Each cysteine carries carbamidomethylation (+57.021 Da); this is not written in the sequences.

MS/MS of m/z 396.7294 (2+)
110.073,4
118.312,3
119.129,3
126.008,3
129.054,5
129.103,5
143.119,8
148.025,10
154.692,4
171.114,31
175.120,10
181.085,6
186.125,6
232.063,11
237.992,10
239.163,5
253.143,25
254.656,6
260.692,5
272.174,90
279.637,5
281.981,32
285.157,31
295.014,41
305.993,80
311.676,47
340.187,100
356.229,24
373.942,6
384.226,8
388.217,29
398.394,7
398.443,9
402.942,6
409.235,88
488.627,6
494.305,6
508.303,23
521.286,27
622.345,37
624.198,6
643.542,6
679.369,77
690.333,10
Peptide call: IGNVHPR - 99%
Molecular formula: C34H57N13O9 | Precursor error: +5.1 ppm | Share of listed intensity explained: 67% | Cleavages seen: 6 of 6 | Taxon: Homo sapiens | Neutral mass: 791.444 Da
What each peak is: immonium H = 110.073 | a2 = 143.119 | b2 = 171.114 | y1 = 175.120 | y4²⁺ = 254.656 | y2 = 272.174 | b3 = 285.157 | y5²⁺ = 311.676 | y6²⁺ = 340.187 | a4 = 356.229 | b4 = 384.226 | parent-NH3²⁺ = 388.217 | y3 = 409.235 | y4 = 508.303 | b5 = 521.286 | y5 = 622.345 | y6 = 679.369

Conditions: In terms of species, the sample is from Homo sapiens. Ions fragmented via HCD.